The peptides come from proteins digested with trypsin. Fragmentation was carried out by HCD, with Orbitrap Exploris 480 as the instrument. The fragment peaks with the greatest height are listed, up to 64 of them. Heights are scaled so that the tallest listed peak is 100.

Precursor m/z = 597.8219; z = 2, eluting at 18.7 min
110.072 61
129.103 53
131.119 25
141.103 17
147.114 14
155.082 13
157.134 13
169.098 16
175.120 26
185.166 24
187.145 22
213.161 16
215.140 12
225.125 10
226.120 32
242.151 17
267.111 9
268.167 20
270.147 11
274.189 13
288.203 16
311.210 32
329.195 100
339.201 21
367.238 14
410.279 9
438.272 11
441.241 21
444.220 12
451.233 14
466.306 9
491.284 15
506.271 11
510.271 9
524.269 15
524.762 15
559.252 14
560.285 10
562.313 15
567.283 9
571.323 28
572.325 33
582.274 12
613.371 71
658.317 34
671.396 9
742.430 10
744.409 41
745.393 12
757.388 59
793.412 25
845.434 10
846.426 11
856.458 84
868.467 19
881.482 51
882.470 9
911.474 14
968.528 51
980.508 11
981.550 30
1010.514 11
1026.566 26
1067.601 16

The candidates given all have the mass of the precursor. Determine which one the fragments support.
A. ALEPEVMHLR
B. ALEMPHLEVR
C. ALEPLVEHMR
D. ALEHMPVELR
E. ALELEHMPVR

(D)
b and y ions matched: 5 for A, 5 for B, 4 for C, 8 for D and 5 for E.

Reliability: high
Labelled peaks:
mz,ion
110.072,imm. H
157.134,a2
175.120,y1
288.203,y2
441.241,y7^2
451.233,b4
582.274,b5
613.371,y5
744.409,y6
1010.514,y8